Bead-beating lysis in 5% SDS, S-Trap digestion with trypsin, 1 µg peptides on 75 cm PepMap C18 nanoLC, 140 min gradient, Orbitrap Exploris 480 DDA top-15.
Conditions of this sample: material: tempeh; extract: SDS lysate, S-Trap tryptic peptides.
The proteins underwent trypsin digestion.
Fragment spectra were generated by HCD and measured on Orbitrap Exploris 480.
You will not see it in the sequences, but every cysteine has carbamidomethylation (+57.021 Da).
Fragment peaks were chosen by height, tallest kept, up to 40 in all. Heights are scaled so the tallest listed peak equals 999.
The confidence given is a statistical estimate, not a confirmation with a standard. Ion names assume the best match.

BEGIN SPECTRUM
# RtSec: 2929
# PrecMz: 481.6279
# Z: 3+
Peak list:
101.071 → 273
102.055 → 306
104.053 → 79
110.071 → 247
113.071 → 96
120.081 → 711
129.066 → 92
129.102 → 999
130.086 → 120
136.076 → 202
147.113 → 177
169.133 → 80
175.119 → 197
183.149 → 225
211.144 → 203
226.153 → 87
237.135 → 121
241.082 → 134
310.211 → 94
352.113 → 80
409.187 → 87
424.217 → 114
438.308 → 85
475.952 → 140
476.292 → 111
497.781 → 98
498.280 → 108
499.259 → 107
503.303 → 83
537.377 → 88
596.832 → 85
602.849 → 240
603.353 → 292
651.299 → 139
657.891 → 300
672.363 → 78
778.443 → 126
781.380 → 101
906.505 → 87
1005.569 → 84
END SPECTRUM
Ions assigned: 101.071 -> Q immonium | 120.081 -> F immonium | 129.102 -> y1-H2O | 130.086 -> y1-NH3 | 147.113 -> y1 | 211.144 -> b4-NH3^2 | 226.153 -> b2 | 310.211 -> internal PLV | 438.308 -> b4 | 475.952 -> precursor-NH3^3 | 537.377 -> b5 | 657.891 -> y11^2 | 778.443 -> y6 | 906.505 -> y7 | 1005.569 -> y8
Putative peptide: KPLVVQFQKLDK
Conf.: very strong
Elemental formula: C68H115N17O17; Calculated monoisotopic mass: 1441.8657 Da; Precursor error: -2.6 ppm; Matched intensity: 51%; Cleavages seen: 6 of 11; Measured neutral mass: 1441.862 Da; Termini: one end was not made by the enzyme; Residues the ladder does not order: L3-V4, F7-D11